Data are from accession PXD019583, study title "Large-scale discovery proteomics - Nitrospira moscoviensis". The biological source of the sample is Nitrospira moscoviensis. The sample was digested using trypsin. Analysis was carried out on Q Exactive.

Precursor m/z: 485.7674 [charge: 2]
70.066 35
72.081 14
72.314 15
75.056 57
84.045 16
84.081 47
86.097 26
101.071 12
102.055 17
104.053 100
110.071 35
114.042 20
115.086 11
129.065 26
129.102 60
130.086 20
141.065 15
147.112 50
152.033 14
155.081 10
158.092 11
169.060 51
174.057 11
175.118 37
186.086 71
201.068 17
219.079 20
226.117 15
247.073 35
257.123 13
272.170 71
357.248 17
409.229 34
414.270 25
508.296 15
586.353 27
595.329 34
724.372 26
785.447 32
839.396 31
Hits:
1. GQAQTAGPIK - 99%
Molecular formula: C41H71N13O14; Precursor mass error: -4.2 ppm; Intensity explained: 44%; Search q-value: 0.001; Protein match: DUF4136 domain-containing protein (NITMOv2_0893, A0A0K2G8P2); Organism: Nitrospira moscoviensis; Measured neutral mass: 969.520 Da; Residues whose order the peaks leave open: G1-Q2, T5-A6, P8-I9
Interpreted peaks:
70.066 immonium P
84.045 immonium Q-17
84.081 immonium K-17
86.097 immonium L/I
101.071 immonium Q
129.102 y(1)-18
130.086 y(1)-17
147.112 y(1)
158.092 a(2)
169.060 b(2)-17
186.086 b(2)
226.117 int. AGP
257.123 b(3)
357.248 y(3)
414.270 y(4)
586.353 y(6)
785.447 y(8)
Likely interfering peptide: MDESVHPR (2+, m/z 485.72): y(1) 175.118, b(2) 247.073, y(2) 272.170, y(3) 409.229, y(4) 508.296, y(5) 595.329, y(6) 724.372, y(7) 839.396